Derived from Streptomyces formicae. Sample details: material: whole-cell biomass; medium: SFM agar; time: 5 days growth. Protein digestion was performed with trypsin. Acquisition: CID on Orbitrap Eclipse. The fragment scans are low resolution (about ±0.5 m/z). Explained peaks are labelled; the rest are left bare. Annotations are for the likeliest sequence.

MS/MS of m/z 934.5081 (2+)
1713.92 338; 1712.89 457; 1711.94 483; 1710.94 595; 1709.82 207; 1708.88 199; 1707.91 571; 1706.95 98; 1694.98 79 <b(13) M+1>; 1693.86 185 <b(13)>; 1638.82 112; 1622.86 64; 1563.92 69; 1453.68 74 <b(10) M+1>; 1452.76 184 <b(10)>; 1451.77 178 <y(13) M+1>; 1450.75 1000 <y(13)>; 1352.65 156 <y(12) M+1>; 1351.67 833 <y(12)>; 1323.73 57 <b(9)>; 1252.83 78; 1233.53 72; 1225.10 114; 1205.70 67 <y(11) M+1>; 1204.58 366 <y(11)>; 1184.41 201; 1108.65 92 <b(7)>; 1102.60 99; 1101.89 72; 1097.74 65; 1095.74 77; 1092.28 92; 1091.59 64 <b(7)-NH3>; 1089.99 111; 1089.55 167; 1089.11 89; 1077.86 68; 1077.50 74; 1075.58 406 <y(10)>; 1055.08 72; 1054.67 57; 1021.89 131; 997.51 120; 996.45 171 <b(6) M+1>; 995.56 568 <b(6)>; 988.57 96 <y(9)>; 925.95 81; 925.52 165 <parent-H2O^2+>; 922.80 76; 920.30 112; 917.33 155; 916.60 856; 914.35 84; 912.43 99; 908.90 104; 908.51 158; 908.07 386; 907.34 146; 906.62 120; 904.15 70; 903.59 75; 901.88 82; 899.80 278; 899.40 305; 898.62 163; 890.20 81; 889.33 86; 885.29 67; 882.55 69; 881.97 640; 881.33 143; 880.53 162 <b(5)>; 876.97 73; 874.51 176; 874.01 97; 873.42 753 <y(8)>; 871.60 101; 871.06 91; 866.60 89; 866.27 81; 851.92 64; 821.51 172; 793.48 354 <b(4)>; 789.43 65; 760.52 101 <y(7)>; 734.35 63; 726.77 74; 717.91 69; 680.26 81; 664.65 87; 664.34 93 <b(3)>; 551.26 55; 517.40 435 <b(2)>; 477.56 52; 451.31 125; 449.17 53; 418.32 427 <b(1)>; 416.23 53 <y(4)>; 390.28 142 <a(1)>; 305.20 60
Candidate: (tmtpro)-LVFESDLTNEAAVR (prob. 0.99)
Modified residues: a TMTpro tag on the N-terminus
Chemical formula: C76[13C]7H135N19[15N]2O27
Mass error: +0.2 ppm
Species: Streptomyces formicae
Order not fixed by the main ion series: T8-N9, A11-V13